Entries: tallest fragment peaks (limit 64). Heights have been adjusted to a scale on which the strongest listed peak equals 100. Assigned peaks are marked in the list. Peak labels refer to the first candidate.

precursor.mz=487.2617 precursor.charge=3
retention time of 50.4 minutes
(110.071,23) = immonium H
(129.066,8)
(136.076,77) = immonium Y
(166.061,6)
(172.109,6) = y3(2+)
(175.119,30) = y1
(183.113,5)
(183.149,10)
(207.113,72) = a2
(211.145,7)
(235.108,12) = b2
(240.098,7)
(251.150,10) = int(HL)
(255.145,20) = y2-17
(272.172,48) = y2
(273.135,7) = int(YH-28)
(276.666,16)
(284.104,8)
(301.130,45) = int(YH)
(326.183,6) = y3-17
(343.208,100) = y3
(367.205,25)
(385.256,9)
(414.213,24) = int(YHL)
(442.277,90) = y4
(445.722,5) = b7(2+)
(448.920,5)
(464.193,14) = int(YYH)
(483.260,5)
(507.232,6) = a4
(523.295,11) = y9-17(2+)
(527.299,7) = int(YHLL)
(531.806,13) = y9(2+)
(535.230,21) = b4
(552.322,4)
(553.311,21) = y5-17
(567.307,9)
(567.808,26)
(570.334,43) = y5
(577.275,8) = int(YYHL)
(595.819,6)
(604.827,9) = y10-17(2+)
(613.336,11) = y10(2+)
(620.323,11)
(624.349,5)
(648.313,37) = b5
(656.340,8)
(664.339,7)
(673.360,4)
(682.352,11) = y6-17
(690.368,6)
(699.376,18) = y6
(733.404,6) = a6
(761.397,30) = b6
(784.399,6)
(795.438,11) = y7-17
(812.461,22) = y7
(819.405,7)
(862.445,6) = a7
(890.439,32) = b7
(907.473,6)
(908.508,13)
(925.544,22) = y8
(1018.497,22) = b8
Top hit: AYYHLLEQVAPR
Conf.: 99%
Monoisotopic mass: 1458.7619 Da
Precursor error: +0.9 ppm
Explained intensity: 81%
Cleavages seen: 10 of 11
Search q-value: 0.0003
Neutral mass: 1458.763 Da

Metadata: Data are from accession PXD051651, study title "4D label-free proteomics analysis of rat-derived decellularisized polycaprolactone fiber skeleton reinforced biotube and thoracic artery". Sample organism: Rattus norvegicus. Sample conditions: material: decellularized polycaprolactone fiber reinforced biotube. Proteins were subjected to digestion with trypsin. Recorded with HCD fragmentation (instrument: Orbitrap Fusion).